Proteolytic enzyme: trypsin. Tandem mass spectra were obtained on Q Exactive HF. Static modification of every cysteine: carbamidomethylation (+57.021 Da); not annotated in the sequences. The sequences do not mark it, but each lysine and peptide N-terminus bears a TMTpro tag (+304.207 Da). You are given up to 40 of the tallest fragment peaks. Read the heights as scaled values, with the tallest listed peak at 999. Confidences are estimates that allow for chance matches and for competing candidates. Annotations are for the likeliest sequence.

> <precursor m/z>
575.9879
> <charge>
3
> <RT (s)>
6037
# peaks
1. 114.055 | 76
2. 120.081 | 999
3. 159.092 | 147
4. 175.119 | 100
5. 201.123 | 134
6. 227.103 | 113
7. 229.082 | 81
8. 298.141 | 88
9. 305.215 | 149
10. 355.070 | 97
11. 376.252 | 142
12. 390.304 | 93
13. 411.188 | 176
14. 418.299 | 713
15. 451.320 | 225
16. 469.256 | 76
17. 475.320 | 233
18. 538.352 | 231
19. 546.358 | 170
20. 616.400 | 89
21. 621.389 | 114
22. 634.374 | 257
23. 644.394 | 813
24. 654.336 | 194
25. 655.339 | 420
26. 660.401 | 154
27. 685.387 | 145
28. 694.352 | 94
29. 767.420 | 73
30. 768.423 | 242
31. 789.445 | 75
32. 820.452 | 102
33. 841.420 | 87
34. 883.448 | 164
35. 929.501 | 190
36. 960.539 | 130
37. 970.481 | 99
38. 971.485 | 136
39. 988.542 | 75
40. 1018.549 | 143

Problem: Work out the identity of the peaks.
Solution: 175.119 is y1; 469.256 is y3; 654.336 is y5; 767.420 is y6; 418.299 is b1; 644.394 is b3; 390.304 is a1; 616.400 is a3; 201.123 is internal LS; 227.103 is internal PE; 120.081 is imm F; 305.215 is tag ion

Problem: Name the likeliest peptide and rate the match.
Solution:
- LPELSDLGQFFR | 0.99

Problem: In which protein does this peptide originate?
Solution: Long-chain-fatty-acid--CoA ligase 6 (Acsl6, P33124), residues 12 to 23.

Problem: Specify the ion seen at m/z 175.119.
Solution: The ion at m/z 175.119 is y1, corresponding to the last residue (R), charge 1+.

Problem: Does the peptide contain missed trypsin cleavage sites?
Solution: It has none.